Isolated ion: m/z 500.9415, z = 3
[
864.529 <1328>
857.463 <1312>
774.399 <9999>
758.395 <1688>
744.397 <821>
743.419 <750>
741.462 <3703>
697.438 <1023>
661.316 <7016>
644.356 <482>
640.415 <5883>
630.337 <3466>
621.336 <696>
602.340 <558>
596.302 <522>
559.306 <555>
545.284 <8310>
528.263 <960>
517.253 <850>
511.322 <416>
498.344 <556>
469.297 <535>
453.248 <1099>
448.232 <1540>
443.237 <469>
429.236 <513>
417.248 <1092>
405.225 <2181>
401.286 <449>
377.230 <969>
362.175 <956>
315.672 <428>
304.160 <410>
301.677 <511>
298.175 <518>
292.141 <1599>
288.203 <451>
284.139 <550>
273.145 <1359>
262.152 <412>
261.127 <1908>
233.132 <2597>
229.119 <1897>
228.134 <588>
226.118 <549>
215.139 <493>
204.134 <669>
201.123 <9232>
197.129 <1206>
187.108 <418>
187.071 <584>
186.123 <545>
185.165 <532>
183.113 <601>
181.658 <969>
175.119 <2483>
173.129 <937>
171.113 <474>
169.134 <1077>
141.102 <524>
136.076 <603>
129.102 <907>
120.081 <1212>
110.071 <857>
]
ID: PGHIPGAINVPWSR (almost certain, 99%)
Modifications: none; Chemical formula: C69H105N21O17; Calculated monoisotopic mass: 1499.7997 Da; Mass error: +2.0 ppm; Explained intensity: 32%; Protein match: Putative thiosulfate sulfurtransferase (cysA1, P9WHF9); Position in protein: 187-200; Species: Mycobacterium tuberculosis
Fragment ions: 110.07 -> imm. H, 175.12 -> y1, 226.12 -> int. PGA, 262.15 -> y2, 273.15 -> y4++, 292.14 -> b3, 315.67 -> b7++, 377.23 -> a4, 405.23 -> b4, 429.24 -> b9++, 448.23 -> y3, 453.25 -> int. PGAIN, 528.26 -> y4-NH3, 545.28 -> y4, 602.34 -> a7, 630.34 -> b7, 644.36 -> y5, 743.42 -> b8, 758.40 -> y6, 857.46 -> b9

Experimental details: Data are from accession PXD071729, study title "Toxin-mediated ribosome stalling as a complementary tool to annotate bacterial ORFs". Sample source (organism): Mycobacterium tuberculosis H37Rv. Digestion of the proteins employed trypsin. The instrument used was Orbitrap Eclipse.